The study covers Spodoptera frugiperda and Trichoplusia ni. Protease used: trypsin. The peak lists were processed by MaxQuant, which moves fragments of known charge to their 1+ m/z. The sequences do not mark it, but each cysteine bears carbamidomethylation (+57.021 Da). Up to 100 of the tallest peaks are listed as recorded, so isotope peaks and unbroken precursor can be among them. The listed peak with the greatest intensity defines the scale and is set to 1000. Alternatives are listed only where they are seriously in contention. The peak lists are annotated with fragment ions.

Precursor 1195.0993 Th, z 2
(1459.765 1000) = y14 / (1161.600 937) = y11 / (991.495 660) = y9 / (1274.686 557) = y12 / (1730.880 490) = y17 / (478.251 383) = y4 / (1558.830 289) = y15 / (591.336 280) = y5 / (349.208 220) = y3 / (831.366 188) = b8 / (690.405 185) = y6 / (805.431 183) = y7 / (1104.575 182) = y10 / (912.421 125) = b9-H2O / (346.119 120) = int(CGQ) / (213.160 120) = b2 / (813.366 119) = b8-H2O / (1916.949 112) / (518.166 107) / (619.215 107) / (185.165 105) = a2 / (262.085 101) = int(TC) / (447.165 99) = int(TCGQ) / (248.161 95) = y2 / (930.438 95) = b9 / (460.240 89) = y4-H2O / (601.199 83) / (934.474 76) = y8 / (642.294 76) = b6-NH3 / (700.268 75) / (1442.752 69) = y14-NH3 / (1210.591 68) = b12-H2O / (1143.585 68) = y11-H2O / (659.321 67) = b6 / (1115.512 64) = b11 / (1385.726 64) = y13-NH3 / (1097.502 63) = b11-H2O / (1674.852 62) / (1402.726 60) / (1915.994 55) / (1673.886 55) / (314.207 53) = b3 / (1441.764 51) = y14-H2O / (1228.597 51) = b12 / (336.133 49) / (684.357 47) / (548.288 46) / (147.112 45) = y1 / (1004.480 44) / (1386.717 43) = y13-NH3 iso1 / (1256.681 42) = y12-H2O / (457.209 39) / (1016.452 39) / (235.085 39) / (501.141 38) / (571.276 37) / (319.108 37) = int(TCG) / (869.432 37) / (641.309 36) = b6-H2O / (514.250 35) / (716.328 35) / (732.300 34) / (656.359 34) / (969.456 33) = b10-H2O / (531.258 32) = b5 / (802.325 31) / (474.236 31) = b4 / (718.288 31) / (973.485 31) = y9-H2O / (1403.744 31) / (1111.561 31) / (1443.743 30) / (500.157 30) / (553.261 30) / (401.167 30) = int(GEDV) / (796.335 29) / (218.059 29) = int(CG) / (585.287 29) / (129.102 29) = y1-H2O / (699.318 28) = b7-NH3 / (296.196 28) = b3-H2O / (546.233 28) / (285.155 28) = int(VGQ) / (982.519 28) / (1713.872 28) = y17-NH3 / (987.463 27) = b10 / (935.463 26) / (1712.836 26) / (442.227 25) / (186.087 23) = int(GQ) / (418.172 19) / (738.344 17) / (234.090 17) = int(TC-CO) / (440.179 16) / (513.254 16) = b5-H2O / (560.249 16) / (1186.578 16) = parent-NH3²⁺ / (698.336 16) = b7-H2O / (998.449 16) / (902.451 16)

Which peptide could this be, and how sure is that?
VLTCGQGDVGQLGLGEDVIETTK
Conf.: almost certain, 99%
Other candidates: -

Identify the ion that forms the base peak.
The signal at m/z 1459.765 corresponds to y14, namely the last 14 residues (GQLGLGEDVIETTK), charge 1+.

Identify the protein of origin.
Regulator of chromosome condensation-like (LOC113505125, A0A7E5WT37, Trichoplusia ni), residues 46 to 68.